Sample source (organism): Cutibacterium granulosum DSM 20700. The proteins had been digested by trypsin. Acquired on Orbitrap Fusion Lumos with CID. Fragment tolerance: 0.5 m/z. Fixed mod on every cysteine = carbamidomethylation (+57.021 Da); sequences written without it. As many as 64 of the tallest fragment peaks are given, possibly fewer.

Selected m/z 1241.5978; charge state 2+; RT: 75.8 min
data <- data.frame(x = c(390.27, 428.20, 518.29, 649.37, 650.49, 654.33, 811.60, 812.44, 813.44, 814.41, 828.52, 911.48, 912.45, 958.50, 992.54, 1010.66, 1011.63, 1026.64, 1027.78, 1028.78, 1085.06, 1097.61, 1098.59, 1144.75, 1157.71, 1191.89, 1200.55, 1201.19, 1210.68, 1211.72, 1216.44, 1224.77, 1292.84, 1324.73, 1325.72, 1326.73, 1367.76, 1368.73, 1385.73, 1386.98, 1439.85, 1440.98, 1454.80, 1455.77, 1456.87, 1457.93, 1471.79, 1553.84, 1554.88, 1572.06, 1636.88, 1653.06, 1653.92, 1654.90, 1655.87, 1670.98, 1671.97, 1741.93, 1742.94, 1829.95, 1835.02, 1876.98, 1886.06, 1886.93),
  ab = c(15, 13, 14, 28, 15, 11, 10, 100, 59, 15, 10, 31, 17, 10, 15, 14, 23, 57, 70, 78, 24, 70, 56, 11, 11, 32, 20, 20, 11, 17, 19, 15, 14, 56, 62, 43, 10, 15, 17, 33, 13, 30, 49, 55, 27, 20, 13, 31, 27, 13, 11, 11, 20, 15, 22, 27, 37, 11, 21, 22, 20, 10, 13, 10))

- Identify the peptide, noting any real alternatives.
  TVNLPESSTVEDIADVYMQGWK (confidence 0.99)

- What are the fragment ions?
  390.27 -> y3, 518.29 -> y4, 649.37 -> y5, 650.49 -> y5 iso1, 654.33 -> b6 or y11-H2O²⁺, 811.60 -> b8-NH3, 812.44 -> y6, 813.44 -> y6 iso1, 828.52 -> b8, 911.48 -> y7, 1010.66 -> b10-H2O, 1011.63 -> b10-NH3, 1026.64 -> y8, 1097.61 -> y9, 1098.59 -> y9 iso1, 1157.71 -> b11, 1210.68 -> y10, 1325.72 -> y11, 1326.73 -> y11 iso1, 1367.76 -> b13-H2O, 1368.73 -> b13-NH3, 1385.73 -> b13, 1439.85 -> b14-NH3, 1454.80 -> y12, 1455.77 -> y12 iso1, 1553.84 -> y13, 1554.88 -> y13 iso1, 1636.88 -> y14-H2O, 1653.92 -> b16-NH3, 1654.90 -> y14, 1670.98 -> b16, 1741.93 -> y15

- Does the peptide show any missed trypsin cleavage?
  There are none.

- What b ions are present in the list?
  b8, b11, b13 and b16.